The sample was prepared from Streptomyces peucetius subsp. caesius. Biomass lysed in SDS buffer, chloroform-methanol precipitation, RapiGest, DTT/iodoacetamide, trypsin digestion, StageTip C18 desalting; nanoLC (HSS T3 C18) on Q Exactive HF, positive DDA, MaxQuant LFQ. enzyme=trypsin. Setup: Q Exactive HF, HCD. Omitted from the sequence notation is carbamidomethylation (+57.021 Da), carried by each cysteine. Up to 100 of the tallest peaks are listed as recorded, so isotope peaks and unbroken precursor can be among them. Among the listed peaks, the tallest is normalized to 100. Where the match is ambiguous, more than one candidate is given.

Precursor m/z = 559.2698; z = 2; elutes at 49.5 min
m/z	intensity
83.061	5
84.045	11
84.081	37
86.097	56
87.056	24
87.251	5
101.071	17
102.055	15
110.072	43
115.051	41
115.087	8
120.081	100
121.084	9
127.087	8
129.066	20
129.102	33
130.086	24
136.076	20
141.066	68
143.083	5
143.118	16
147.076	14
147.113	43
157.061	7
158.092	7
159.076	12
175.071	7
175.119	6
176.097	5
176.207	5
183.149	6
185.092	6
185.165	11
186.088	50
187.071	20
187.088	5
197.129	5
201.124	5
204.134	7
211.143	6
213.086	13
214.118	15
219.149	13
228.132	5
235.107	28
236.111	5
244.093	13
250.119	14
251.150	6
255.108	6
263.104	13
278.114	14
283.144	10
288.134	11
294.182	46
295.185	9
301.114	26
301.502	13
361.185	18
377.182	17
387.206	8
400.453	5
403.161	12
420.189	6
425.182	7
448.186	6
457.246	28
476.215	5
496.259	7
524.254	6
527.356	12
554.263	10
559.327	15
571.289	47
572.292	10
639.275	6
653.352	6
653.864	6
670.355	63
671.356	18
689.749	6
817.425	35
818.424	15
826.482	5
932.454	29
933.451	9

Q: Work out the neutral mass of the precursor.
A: 1116.525 Da = 2 × (m/z − 1.00728).

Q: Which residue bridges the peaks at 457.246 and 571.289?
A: The distance between the peaks is 114.043, which fits the residue mass of asparagine (N), 114.043.

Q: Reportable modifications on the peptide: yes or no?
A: Nope.

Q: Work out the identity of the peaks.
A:
ion	m/z
y1 +K	147.113
y2 +F	294.182
y3 +Y	457.246
y4 +N	571.289
y5 +V	670.355
y6 +F	817.425
y7 +D	932.454
b2 +GG	115.051
b3 +A	186.088
b4 +D	301.114
b5 +F	448.186
y1-18	129.102
y1-17	130.086
y4-17	554.263
a2	87.056
a3	158.092
a5	420.189
internal-GA-28	101.071
internal-GA	129.066
internal-AD-28	159.076
internal-AD	187.071
internal-VN	214.118
internal-DF-28	235.107
internal-GAD	244.093
internal-NY-28	250.119
internal-DF	263.104
internal-NY	278.114
internal-FVN	361.185
internal-VNY	377.182
internal-NYF	425.182
internal-DFVN	476.215
internal-FVNY	524.254
imm K-17	84.081
imm F	120.081
imm Y	136.076
imm F iso1	121.084
internal-DF-28 iso1	236.111
y2 iso1	295.185
y4 iso1	572.292
y5 iso1	671.356
y6 iso1	818.424
y7 iso1	933.451

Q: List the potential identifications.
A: {"GGADFVNYFK": 0.99}

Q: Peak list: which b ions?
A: b2, b3, b4 and b5.